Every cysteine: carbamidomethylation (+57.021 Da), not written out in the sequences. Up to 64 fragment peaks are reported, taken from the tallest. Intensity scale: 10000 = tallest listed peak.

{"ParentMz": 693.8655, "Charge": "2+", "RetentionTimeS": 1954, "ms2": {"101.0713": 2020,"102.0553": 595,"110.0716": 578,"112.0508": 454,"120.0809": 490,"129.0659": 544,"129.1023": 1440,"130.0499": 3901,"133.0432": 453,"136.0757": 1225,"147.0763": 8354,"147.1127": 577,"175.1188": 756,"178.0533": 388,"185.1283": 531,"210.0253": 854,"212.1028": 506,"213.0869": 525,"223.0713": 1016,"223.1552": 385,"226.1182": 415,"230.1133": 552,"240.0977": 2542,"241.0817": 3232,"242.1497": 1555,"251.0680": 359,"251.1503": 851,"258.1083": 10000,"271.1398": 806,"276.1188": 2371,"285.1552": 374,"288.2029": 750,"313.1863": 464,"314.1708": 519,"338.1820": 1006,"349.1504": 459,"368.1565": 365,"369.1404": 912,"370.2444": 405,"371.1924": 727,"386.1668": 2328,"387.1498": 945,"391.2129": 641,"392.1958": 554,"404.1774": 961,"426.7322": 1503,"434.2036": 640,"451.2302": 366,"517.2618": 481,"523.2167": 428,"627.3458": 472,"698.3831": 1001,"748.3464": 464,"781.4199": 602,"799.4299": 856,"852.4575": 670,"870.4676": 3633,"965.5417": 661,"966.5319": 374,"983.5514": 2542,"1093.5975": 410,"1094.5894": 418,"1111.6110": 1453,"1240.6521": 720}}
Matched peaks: 101.0713 (imm Q); 102.0553 (imm E); 129.0659 (y1-H2O); 130.0499 (y1-NH3); 147.0763 (y1); 185.1283 (internal-AL); 242.1497 (internal-LQ); 258.1083 (y2-H2O); 276.1188 (y2); 313.1863 (internal-ALQ); 370.2444 (b3); 371.1924 (internal-LQE); 386.1668 (y3-H2O); 387.1498 (y3-NH3); 391.2129 (b7-H2O++); 404.1774 (y3); 426.7322 (b8-H2O++); 517.2618 (y4); 627.3458 (b5); 698.3831 (b6); 781.4199 (b7-H2O); 799.4299 (b7); 852.4575 (b8-H2O); 870.4676 (b8); 965.5417 (b9-H2O); 966.5319 (b9-NH3); 983.5514 (b9); 1093.5975 (b10-H2O); 1094.5894 (b10-NH3); 1111.6110 (b10); 1240.6521 (b11)
Peptide: KLQEQATALQEQ
Certainty: 99%
Mods: none
Molecular formula: C58H99N17O22
Monoisotopic mass: 1385.7151 Da
Intensity explained: 67%
Cleavages seen: 8 of 11
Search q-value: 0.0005
Organism: Porites lobata
Neutral mass: 1385.716 Da
Cleavage: one end was not made by the enzyme
Order taken from the database: K1-Q3, E4-Q5

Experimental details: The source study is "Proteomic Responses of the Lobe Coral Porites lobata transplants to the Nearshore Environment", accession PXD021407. Material from Porites lobata was analysed. Experimental condition: material: coral fragment; extract: host S9 post-mitochondrial protein fraction, tryptic digest. The digest was prepared with trypsin. Tandem mass spectra were obtained on Q Exactive by means of HCD fragmentation.